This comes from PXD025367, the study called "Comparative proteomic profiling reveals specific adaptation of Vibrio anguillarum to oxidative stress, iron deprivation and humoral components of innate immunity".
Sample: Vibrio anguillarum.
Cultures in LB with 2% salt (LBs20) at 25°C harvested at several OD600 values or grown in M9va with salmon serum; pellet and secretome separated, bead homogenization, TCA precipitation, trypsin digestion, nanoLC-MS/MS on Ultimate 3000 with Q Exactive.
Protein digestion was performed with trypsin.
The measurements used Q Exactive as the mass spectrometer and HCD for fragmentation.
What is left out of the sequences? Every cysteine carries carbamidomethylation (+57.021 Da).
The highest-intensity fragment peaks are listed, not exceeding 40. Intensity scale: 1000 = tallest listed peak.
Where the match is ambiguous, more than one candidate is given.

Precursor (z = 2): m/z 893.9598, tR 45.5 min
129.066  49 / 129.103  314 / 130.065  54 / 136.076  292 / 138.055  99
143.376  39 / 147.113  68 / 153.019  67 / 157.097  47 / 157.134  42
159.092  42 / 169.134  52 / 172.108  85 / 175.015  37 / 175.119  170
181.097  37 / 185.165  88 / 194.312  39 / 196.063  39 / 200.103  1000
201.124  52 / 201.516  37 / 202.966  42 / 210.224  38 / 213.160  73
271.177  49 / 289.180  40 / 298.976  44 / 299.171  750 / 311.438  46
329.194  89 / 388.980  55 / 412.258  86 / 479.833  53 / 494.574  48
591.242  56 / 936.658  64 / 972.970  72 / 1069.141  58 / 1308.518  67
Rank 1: no reliable match
Precursor neutral mass: 1785.905 Da